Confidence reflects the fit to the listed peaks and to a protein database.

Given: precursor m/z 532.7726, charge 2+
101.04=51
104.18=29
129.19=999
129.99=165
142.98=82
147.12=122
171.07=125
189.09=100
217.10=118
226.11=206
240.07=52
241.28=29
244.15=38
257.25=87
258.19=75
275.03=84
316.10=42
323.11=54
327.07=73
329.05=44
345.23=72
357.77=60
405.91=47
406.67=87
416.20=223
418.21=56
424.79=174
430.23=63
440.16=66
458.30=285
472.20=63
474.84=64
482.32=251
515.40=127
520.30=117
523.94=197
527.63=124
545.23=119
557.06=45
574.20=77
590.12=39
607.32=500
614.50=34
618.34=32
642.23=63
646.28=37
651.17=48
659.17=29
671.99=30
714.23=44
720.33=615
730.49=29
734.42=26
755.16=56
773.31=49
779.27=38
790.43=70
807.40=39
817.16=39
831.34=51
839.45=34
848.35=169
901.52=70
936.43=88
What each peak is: y_1 147.12, y_4 520.30, y_5 607.32, y_6 720.33, y_7 848.35, y_7^2 424.79, y_8^2 482.32, b_2 217.10, b_3 345.23, b_4 458.30, b_5 545.23, b_7 790.43, y_1-H2O 129.19, y_2-H2O 257.25, b_4-H2O 440.16, b_6-NH3 642.23, b_7-NH3 773.31, a_2 189.09, a_4 430.23, parent-H2O^2 523.94, immonium M 104.18
Candidate: TDKLSNMQK, very high
Formula: C43H77N13O16S
Calculated monoisotopic mass: 1063.5332 Da
Mass error: -2.4 ppm
Explained intensity: 60%
Bond coverage: 7 of 8

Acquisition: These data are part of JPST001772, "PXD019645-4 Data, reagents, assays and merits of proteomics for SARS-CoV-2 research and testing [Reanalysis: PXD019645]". The peptides result from digestion with trypsin. What were the spectra measured on? Orbitrap Fusion Lumos. Fragment tolerance: 0.5 m/z.